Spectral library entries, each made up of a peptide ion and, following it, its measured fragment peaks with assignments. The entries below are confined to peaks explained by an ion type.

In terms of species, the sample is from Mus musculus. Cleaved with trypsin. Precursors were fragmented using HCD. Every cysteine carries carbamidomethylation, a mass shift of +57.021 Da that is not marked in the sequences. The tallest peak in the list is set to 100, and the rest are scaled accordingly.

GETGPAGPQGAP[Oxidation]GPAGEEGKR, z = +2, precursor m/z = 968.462
-----
175.119   16 (y1+)
226.119   8 (int. PQ)
283.140   6 (int. GPQ)
327.130   3 (b4-H2O+)
354.177   4 (int. AGPQ)
360.235   9 (y3+)
451.230   3 (int. PAGPQ)
489.278   8 (y4+)
495.220   7 (b6-H2O+)
508.252   2 (int. PAGPQG)
513.230   5 (b6+)
525.231   2 (int. P[Oxidation]GPAGE)
552.239   9 (b7-H2O+)
570.252   8 (b7+)
675.340   4 (y6+)
683.840   15 (y14++)
712.349   14 (y15++)
777.351   5 (b9-H2O+)
795.366   2 (b9+)
796.395   21 (y17++)
824.905   24 (y18++)
843.430   7 (y8+)
866.424   2 (y19-H2O++)
875.430   22 (y19++)
900.452   5 (y9+)
905.414   11 (b11-H2O+)
923.421   11 (b11+)
959.455   11 (precursor-H2O++)
995.490   2 (y10-H2O+)
996.475   2 (y10-NH3+)
1013.501   100 (y10+)
1084.536   10 (y11+)
1141.560   24 (y12+)
1269.613   3 (y13+)
1349.643   2 (y14-NH3+)
1366.673   25 (y14+)
1423.693   17 (y15+)
-----
Certainty: 0.90

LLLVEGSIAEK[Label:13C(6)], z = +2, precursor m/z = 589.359
-----
102.055   3 (immonium E)
135.122   8 (y1-H2O+)
136.106   3 (y1-NH3+)
153.133   8 (y1+)
185.165   28 (int. LV-CO)
199.180   100 (a2+)
201.087   4 (int. AE)
201.123   4 (int. SI)
213.160   14 (int. LV)
227.175   97 (b2+)
229.118   4 (int. VE)
240.134   4 (int. GSI-H2O)
258.144   5 (int. GSI)
264.165   5 (y2-H2O+)
274.104   4 (int. EGS)
282.175   7 (y2+)
329.182   3 (int. GSIA)
340.259   18 (b3+)
342.203   3 (int. LVE)
353.213   22 (y3+)
466.297   5 (y4+)
553.331   6 (y5+)
610.350   27 (y6+)
721.384   7 (y7-H2O+)
739.392   48 (y7+)
838.464   41 (y8+)
951.545   41 (y9+)
1064.629   5 (y10+)
-----
Certainty: 0.99

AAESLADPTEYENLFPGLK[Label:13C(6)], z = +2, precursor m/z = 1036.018
-----
115.087   11 (a2+)
136.076   14 (immonium Y)
143.081   24 (b2+)
153.133   13 (y1+)
155.081   10 (int. PG)
173.128   11 (int. SL-CO)
200.139   23 (int. NL-CO)
201.087   11 (int. AE)
201.123   18 (int. SL)
228.134   24 (int. NL)
254.150   12 (int. SLA-H2O)
268.165   5 (int. PGL)
270.108   11 (int. AES-H2O)
272.123   17 (b3+)
272.159   8 (int. SLA)
288.118   9 (int. AES)
300.155   10 (int. LAD)
323.239   5 (y3+)
341.145   25 (b4-H2O+)
359.155   18 (b4+)
387.185   5 (int. SLAD)
420.291   100 (y4+)
444.246   18 (a5+)
454.229   25 (b5-H2O+)
472.239   14 (b5+)
525.266   5 (b6-H2O+)
543.278   5 (b6+)
567.359   26 (y5+)
794.483   10 (y7+)
848.428   22 (y15-NH3++)
1086.588   13 (y9+)
1413.732   49 (y12+)
1528.762   11 (y13+)
1599.800   9 (y14+)
-----
Certainty: 0.99